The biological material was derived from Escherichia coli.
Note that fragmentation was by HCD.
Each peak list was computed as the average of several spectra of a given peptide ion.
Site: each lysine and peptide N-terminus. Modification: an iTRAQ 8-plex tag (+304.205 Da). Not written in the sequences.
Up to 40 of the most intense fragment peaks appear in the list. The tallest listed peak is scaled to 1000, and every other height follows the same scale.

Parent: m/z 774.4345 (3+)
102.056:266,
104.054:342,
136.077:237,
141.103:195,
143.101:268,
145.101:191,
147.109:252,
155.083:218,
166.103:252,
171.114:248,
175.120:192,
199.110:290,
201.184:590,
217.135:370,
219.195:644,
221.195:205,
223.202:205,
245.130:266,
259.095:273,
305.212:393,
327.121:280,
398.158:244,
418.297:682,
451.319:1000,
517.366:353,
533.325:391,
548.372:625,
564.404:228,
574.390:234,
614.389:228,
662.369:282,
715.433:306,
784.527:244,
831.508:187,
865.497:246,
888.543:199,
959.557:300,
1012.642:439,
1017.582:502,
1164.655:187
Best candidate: LN(+0.98)ELLEFPTPFTYK
P(correct): 0.99
Modified residues: deamidation on N2
Chemical formula: C97[13C]14H169N21[15N]2O30
Calculated mass: 2320.2816 Da
Source protein: UPF0250 protein YbeD (ybeD, P0A8J4)
Location: 5-18
Species: Escherichia coli
Assigned peaks: [(102.056, "imm. E"), (136.077, "imm. Y"), (305.212, "whole tag"), (418.297, "b1"), (451.319, "y1"), (533.325, "b2"), (614.389, "y2"), (662.369, "b3"), (715.433, "y3"), (888.543, "b5"), (959.557, "y5"), (1017.582, "b6"), (1164.655, "b7")]